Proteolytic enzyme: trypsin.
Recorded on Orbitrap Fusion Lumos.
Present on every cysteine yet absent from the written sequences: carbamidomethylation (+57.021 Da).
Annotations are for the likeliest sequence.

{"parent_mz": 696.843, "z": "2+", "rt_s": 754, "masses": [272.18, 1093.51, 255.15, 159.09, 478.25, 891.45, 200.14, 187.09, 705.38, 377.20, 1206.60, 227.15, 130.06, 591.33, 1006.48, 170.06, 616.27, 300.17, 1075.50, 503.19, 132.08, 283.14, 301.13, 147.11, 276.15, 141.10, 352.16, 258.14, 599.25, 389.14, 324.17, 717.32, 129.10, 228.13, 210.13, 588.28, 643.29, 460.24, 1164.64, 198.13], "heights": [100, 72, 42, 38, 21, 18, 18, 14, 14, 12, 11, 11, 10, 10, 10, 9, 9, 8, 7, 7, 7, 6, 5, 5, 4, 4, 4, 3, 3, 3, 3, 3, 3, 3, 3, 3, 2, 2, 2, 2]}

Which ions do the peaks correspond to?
{"y1-H2O": 129.10, "y1": 147.11, "immonium W": 159.09, "NL internal": 228.13, "y2-H2O": 258.14, "a2": 272.18, "y2": 276.15, "b2": 300.17, "WN internal": 301.13, "y3": 377.20, "SDW internal": 389.14, "y4-H2O": 460.24, "y4": 478.25, "SDWN internal": 503.19, "y5": 591.33, "y6": 705.38, "y7": 891.45, "y8": 1006.48, "y9-H2O": 1075.50, "y9": 1093.51, "y10": 1206.60}

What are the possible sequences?
WISDWNLTTEK - almost certain, 99%

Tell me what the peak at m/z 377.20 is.
The peak at m/z 377.20 is the ion y3, which here means the last 3 residues (TEK), charge 1+.

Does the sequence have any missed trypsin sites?
None.

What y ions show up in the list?
y1, y2, y3, y4, y5, y6, y7, y8, y9 and y10.

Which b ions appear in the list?
b2.